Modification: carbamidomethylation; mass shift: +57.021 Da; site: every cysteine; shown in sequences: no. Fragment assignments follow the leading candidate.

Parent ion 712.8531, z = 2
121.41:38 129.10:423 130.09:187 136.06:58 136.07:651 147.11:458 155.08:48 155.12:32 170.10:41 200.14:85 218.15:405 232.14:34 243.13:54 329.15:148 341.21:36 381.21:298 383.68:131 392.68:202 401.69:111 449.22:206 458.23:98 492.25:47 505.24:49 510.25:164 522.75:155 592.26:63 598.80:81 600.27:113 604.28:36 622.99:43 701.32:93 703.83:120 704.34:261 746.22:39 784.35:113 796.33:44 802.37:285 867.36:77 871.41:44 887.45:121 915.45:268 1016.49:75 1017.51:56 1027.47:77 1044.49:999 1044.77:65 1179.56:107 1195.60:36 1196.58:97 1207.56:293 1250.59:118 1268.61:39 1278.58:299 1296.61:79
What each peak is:
| m/z | ion |
|---|---|
| 129.10 | y1-H2O |
| 130.09 | y1-NH3 |
| 136.07 | imm Y |
| 147.11 | y1 |
| 200.14 | y2-H2O |
| 218.15 | y2 |
| 243.13 | int IE |
| 329.15 | b3 |
| 381.21 | y3 |
| 392.68 | b8-H2O++ |
| 401.69 | b8++ |
| 449.22 | b9-H2O++ |
| 458.23 | b9++ |
| 492.25 | y4-H2O |
| 510.25 | y4 |
| 522.75 | b10++ |
| 600.27 | b6 |
| 604.28 | b11++ |
| 701.32 | b7 |
| 703.83 | precursor-H2O++ |
| 704.34 | precursor-NH3++ |
| 784.35 | b8-H2O |
| 802.37 | b8 |
| 887.45 | a9 |
| 915.45 | b9 |
| 1016.49 | a10 |
| 1027.47 | b10-NH3 |
| 1044.49 | b10 |
| 1179.56 | a11 |
| 1207.56 | b11 |
| 1250.59 | y12-H2O |
| 1268.61 | y12 |
| 1278.58 | b12 |
Putative IDs:
  RGDAAETTIEYAK - 99%
Matched intensity: 86%
Bond coverage: 9 of 12
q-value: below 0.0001
Taxon: Caenorhabditis elegans
Observed mass: 1423.692 Da
Stretches of unproven order: G2-D3, A4-E6

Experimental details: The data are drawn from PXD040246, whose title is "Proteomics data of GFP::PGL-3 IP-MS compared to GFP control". The specimen is from Caenorhabditis elegans. Embryo extracts incubated with GFP-Trap beads, washed, boiled in SDS buffer, SDS-PAGE and in-gel digestion; nanoLC (C18, 73-min gradient) on Orbitrap Exploris 480 with FAIMS Pro (CV -45/-65), DDA, label-free quantification. The sample: material: embryos; treatment: heat stress (26 °C); extract: GFP-Trap immunoprecipitation. Protease: trypsin. Acquisition: HCD on Orbitrap Exploris 480.